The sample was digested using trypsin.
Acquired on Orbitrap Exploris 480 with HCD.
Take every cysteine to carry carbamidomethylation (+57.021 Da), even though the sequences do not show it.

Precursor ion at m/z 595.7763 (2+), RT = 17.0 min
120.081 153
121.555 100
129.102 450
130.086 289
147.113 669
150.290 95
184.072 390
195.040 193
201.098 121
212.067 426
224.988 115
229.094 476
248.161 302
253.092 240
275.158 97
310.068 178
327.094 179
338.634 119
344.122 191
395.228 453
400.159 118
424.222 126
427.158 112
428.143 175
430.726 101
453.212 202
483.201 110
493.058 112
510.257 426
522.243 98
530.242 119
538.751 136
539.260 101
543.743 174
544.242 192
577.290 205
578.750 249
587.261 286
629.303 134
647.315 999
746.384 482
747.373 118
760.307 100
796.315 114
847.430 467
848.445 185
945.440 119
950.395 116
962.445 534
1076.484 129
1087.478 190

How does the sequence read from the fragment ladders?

The precursor sits at m/z 595.7763 with charge 2+, so the neutral mass is 1189.538 Da.

y ions read from the C-terminal end; the starting point is water plus a proton (19.018):
y1 147.113: +128.095 = K
y2 248.161: +101.048 = T
y3 395.228: +147.067 = F
y4 510.257: +115.029 = D
y5 647.315: +137.058 = H
y6 746.384: +99.069 = V
y7 847.430: +101.046 = T
y8 962.445: +115.015 = D
y9 1076.484: +114.039 = N
Last y -> MH+ (whole peptide): 114.06 = N

Starting from a proton (1.007), the b series reads from the N-terminus:
b2 229.094: +228.087 = a gap that may be M + P, or N + N (this step gives no order)
b3 344.122: +115.028 = D
b5 544.242: +200.120 = a gap that may be L/I + S, or T + V (this step gives no order)
b7 796.315: +252.073 = a gap that may be D + H (this step gives no order)
Spacing between the final b ion and MH+ minus water: 376.22 = a stretch of undetermined residues

Sequence matched: NNDTVHDFTK (theoretical mass 1189.536 Da).

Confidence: very high, 99%
Annotation: 120.081 (imm F), 129.102 (y1-H2O), 130.086 (y1-NH3), 147.113 (y1), 201.098 (a2), 212.067 (b2-NH3), 229.094 (b2), 248.161 (y2), 253.092 (int(HD)), 327.094 (b3-NH3), 344.122 (b3), 395.228 (y3), 400.159 (int(HDF)), 424.222 (y7^2), 427.158 (b4-H2O), 428.143 (b4-NH3), 453.212 (int(DTVH)), 510.257 (y4), 530.242 (y9-NH3^2), 538.751 (y9^2), 544.242 (b5), 587.261 (p-NH3^2), 629.303 (y5-H2O), 647.315 (y5), 746.384 (y6), 796.315 (b7), 847.430 (y7), 945.440 (y8-NH3), 962.445 (y8), 1076.484 (y9)